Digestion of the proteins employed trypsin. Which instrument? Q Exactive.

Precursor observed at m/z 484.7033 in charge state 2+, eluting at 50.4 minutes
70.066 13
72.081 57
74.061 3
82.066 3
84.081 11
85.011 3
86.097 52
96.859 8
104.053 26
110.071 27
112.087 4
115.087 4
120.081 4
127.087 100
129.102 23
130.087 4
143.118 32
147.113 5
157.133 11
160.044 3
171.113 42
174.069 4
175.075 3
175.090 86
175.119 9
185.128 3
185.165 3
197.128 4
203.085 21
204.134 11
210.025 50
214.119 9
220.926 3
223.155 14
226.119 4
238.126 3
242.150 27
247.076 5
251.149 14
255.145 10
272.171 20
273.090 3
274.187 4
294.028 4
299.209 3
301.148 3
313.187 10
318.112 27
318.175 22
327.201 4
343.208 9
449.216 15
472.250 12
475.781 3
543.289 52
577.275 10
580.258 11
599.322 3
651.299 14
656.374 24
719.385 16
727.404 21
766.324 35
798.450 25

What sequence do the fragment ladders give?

The precursor is at m/z 484.7033, its charge is 2+, and its neutral mass is 967.392 Da.

y ions in order from the C-terminus, measured from water plus a proton (19.018):
y1 147.113: +128.095 = K
y2 204.134: +57.021 = G
y3 318.175: +114.041 = N
y4 449.216: +131.041 = M
y5 580.258: +131.042 = M
y6 651.299: +71.041 = A
y7 766.324: +115.025 = D
Last y -> MH+ (whole peptide): 202.08 = a gap (could be A + M, or D + S, in either order)

The b ions, taken from the N-terminus, build up from a proton (1.007):
b2 203.085: +202.078 = a gap (could be A + M, or D + S, or T + T, in either order)
b3 318.112: +115.027 = D

That gives [gap 202.078]DAMMNGK; these steps do not settle the rest.

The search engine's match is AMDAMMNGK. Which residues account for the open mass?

Gap 202.078 -> AM (202.078)
Its calculated mass is 967.393 Da, and the precursor gives 967.392.

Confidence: very high, 99%
Peak assignments:
- 175.090: a(2)+
- 766.324: y(7)+
- 318.112: b(3)+
- 104.053: imm. M
- 129.102: y(1)-H2O+
- 318.175: y(3)+
- 203.085: b(2)+
- 449.216: y(4)+
- 651.299: y(6)+
- 204.134: y(2)+
- 580.258: y(5)+
- 84.081: imm. K-NH3
- 147.113: y(1)+
- 130.087: y(1)-NH3+
- 301.148: y(3)-NH3+
Probably co-isolated: VAAAIAEAPR/2 at m/z 484.78, with b(2)+ 171.113, y(1)+ 175.119, b(3)+ 242.150, y(2)+ 272.171, b(4)+ 313.187, y(3)+ 343.208, y(4)+ 472.250, y(5)+ 543.289, y(6)+ 656.374, y(8)+ 798.450